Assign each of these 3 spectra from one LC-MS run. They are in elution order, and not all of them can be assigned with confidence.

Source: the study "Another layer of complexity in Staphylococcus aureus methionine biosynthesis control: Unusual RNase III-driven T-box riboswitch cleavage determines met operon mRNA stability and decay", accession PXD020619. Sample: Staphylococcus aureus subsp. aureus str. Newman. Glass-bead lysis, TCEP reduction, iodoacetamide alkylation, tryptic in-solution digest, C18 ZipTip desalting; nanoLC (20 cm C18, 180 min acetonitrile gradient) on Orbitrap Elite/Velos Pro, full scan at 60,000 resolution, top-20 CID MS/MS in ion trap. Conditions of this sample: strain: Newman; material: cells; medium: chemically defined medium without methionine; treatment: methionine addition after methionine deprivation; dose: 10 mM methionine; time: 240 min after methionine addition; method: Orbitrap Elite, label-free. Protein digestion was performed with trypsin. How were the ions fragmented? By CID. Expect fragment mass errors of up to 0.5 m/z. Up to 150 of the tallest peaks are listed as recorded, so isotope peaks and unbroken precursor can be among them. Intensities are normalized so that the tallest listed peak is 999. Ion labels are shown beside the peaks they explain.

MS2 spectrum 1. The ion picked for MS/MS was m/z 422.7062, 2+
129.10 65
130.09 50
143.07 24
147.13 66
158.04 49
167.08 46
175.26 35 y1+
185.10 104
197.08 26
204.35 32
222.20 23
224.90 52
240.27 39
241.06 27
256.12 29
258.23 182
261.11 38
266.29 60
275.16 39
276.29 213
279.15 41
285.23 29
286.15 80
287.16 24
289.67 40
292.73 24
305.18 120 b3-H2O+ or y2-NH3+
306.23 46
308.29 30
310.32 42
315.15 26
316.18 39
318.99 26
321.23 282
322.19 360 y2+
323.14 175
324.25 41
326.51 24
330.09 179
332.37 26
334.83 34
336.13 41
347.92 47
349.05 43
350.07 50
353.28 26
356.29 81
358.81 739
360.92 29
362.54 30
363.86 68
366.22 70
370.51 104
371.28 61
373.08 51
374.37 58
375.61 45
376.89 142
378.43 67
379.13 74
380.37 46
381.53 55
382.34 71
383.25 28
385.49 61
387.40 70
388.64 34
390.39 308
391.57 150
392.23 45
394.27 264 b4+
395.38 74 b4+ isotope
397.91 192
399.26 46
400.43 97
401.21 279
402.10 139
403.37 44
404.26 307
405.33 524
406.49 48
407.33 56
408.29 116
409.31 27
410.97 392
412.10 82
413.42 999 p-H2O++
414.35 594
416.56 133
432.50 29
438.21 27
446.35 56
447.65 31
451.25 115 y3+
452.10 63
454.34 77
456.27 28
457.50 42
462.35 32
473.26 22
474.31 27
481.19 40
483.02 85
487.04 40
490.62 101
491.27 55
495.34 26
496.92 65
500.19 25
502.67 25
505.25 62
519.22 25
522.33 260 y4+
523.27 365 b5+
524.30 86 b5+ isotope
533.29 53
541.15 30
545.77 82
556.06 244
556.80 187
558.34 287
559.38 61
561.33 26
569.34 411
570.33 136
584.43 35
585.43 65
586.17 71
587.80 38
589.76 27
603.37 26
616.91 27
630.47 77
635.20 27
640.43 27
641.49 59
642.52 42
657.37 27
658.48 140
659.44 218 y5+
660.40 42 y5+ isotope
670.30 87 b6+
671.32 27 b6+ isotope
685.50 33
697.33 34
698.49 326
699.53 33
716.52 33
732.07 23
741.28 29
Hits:
* (+57.02)-GAHAEFR (30%)
* GAH(+57.02)AEFR (25%)

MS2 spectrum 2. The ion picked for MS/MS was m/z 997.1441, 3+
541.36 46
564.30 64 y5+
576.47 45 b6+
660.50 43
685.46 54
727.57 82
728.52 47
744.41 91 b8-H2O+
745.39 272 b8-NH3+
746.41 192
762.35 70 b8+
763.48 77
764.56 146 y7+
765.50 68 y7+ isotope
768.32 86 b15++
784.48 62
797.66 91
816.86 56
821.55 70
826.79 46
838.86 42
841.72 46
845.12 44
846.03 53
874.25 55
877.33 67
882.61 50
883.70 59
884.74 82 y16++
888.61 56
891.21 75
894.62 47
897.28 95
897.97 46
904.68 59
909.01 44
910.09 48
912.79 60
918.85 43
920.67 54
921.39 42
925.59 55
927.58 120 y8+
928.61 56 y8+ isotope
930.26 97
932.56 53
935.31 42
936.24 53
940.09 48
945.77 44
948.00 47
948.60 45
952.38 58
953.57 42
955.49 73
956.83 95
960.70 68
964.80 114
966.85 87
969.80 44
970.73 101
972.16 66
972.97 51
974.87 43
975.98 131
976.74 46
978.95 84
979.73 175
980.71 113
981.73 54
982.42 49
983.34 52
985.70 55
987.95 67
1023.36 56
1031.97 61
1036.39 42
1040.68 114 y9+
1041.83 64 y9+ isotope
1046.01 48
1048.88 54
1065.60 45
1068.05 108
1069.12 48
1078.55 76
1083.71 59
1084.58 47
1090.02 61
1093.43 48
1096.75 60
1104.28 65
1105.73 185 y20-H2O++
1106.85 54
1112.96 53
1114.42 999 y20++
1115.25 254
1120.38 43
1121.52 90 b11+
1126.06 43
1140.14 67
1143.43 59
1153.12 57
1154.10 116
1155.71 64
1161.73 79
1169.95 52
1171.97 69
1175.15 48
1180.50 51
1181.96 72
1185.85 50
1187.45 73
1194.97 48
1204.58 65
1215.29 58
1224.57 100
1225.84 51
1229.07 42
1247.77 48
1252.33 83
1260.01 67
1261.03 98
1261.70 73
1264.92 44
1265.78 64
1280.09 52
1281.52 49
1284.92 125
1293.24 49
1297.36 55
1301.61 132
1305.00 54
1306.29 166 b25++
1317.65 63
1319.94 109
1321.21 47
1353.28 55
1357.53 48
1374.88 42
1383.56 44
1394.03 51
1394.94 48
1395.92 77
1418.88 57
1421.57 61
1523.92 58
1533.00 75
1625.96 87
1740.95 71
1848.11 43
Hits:
* GAFEGNSVPFN(+0.98)TLEADGNQLYSINAGFR (65%)
* GAFEGNSVPFNTLEADGNQLYSINAGFR via the M+1 peak (20%)

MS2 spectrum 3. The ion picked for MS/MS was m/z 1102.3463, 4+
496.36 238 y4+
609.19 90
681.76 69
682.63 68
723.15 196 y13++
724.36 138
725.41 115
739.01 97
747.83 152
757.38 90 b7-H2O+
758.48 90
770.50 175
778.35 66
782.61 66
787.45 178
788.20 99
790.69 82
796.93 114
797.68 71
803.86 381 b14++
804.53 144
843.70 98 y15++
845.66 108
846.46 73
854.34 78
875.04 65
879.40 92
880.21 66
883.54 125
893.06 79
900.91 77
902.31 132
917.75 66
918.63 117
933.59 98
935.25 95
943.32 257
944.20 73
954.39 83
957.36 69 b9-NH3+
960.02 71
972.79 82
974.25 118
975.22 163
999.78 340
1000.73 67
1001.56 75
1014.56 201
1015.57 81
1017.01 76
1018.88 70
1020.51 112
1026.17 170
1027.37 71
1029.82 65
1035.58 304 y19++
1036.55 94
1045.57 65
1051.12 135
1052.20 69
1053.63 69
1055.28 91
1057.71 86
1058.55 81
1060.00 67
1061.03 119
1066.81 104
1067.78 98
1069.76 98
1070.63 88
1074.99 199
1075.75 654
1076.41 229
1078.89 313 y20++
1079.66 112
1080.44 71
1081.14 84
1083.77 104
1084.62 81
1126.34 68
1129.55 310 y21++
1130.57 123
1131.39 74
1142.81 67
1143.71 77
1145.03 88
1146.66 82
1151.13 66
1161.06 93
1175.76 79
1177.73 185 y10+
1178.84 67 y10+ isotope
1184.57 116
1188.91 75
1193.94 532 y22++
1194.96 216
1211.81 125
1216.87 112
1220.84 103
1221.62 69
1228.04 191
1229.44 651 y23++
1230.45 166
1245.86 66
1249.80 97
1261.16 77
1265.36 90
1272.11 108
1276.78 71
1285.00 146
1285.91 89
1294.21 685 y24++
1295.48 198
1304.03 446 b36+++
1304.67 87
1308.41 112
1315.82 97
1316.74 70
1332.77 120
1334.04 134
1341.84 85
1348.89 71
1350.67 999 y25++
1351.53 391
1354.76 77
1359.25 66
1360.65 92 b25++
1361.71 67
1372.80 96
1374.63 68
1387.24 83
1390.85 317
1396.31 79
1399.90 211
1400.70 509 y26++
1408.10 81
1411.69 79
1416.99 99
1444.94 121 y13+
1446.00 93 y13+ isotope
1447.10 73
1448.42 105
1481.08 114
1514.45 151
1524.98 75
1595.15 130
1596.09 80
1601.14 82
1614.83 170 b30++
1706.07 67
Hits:
* FGEPSKEAQEIYNIVLEAETSAIQ(+0.98)AIKPGIPLKDIDHIAR via the M+1 peak (35%)
* FGEPSKEAQEIYN(+0.98)IVLEAETSAIQAIKPGIPLKDIDHIAR via the M+1 peak (25%)
* FGEPSKEAQEIYNIVLEAETSAIQAIKPGIPLKDIDHIAR via the M+2 peak (20%)
* FGEPSKEAQ(+0.98)EIYNIVLEAETSAIQAIKPGIPLKDIDHIAR via the M+1 peak (5%)